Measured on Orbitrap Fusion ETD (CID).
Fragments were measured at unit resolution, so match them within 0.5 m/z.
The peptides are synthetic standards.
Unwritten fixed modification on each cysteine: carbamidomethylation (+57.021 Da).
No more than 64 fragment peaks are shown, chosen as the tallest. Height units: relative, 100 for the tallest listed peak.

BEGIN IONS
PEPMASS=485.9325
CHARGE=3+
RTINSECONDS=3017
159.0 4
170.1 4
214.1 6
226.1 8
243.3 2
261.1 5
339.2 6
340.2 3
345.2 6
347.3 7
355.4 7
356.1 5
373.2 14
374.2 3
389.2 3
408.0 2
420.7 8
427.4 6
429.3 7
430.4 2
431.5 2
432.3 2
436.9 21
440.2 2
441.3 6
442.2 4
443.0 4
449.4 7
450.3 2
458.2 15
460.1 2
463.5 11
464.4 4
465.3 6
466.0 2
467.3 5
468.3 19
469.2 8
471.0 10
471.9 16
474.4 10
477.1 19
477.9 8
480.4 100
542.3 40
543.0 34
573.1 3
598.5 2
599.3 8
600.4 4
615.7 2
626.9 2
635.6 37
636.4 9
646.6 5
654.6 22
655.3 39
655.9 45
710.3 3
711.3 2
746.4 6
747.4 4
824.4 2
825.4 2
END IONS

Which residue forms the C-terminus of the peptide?
E (glutamate).

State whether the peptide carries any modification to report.
No, none to report.

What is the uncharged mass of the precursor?
A neutral mass of 1454.776 Da follows from (m/z − 1.00728) × 3.

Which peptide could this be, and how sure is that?
- WWSLHFLPKLE (prob. 0.99)

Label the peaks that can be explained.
{"y2": 261.1, "y3": 389.2, "y5": 599.3, "y6": 746.4, "y9²⁺": 542.3, "y10²⁺": 635.6, "b2": 373.2, "b3": 460.1, "b5": 710.3, "b10²⁺": 655.3, "b10³⁺": 436.9, "y4-H2O": 468.3, "a2": 345.2, "parent-H2O³⁺": 480.4, "b2+i": 374.2, "y4-H2O+i": 469.2, "y5+i": 600.4}

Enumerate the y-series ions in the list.
y2, y3, y5, y6, y9 and y10.

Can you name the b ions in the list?
b2, b3, b5 and b10.